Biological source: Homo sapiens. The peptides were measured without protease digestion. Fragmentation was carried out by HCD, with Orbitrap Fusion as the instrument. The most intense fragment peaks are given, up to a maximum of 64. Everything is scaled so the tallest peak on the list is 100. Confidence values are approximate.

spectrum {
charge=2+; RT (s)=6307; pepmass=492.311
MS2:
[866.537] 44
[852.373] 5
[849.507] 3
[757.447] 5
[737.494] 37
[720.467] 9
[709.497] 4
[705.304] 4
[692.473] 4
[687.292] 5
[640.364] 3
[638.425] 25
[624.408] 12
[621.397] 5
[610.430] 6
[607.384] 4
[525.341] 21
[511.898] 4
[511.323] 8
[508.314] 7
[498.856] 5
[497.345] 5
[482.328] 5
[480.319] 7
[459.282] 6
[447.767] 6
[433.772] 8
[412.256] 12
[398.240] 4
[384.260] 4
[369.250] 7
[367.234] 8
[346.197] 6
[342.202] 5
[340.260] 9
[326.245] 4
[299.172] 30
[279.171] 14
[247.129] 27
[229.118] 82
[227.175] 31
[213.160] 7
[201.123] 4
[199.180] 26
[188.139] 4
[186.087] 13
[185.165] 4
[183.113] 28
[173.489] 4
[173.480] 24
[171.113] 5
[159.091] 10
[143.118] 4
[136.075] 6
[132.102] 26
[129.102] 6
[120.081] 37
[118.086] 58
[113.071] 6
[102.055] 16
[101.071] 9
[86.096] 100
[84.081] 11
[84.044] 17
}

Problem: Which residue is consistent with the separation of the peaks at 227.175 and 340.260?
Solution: That is a gap of 113.085, so it matches leucine or isoleucine (L/I) (residue mass 113.084).

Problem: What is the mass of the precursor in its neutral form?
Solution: Multiplying (m/z − 1.00728) by 2 gives a neutral mass of 982.607 Da.

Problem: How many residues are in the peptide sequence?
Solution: 9 amino acid residues.

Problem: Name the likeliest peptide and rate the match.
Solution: LLLGQLVEV [near certain]

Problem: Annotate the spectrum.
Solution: 86.096: L/I immonium, 229.118: y2-H2O, 118.086: y1, 866.537: b8, 737.494: b7, 227.175: b2, 299.172: internal-LGQ, 247.129: y2, 199.180: a2, 638.425: b6, 525.341: b5, 84.044: E-H2O immonium, 102.055: E immonium, 186.087: internal-GQ, 412.256: internal-LLGQ, 720.467: b7-NH3, 340.260: b3, 101.071: Q immonium, 508.314: b5-NH3, 213.160: internal-LV, 610.430: a6, 459.282: y4, 346.197: y3, 171.113: internal-LG, 497.345: a5, 342.202: internal-LVE, 757.447: y7, 621.397: b6-NH3, 185.165: internal-LV-CO, 709.497: a7, 143.118: internal-LG-CO, 398.240: internal-GQLV, 849.507: b8-NH3

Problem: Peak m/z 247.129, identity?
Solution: You are looking at y2 at m/z 247.129, which corresponds to the last 2 residues (EV), charge 1+.

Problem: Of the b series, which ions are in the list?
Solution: b2, b3, b5, b6, b7 and b8.

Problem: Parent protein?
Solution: Mitochondrial potassium channel ATP-binding subunit (ABCB8, Q9NUT2), residues 167 to 175.

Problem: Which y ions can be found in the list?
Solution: y1, y2, y3, y4 and y7.